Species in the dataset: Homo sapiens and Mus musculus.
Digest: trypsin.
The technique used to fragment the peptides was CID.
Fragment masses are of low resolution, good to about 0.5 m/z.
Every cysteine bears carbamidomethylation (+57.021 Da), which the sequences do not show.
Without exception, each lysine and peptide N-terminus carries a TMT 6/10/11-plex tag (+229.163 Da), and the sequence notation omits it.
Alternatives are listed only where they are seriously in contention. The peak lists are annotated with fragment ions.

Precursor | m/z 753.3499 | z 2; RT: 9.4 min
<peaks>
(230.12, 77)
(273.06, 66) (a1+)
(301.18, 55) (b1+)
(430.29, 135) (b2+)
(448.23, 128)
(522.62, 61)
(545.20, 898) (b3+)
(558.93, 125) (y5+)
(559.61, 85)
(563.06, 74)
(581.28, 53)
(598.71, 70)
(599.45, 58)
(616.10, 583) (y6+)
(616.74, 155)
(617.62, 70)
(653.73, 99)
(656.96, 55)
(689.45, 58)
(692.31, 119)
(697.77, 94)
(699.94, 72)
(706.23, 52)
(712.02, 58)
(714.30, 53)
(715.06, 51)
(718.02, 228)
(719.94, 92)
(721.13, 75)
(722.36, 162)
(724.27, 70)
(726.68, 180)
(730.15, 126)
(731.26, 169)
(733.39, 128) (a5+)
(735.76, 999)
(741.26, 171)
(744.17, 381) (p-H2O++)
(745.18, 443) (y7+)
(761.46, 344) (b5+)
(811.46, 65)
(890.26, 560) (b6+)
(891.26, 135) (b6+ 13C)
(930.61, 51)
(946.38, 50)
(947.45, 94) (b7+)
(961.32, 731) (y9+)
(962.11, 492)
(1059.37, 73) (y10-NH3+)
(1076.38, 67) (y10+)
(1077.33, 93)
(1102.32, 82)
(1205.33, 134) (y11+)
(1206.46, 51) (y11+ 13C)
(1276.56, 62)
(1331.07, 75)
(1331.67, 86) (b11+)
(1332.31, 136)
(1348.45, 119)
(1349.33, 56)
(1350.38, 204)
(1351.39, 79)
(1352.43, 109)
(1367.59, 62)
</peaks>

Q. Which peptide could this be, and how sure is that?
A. AEDSEEGPGTER
Certainty: near certain, 99%

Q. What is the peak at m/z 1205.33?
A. At m/z 1205.33 the ion is y11+, which denotes the last 11 residues (EDSEEGPGTER), charge 1+.

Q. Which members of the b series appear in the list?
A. b1, b2, b3, b5, b6, b7 and b11.

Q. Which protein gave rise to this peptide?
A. Protein phosphatase 1 regulatory subunit 3G (Ppp1r3g, Q9CW07, Mus musculus), residues 277 to 288.

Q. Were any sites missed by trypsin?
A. Zero missed sites.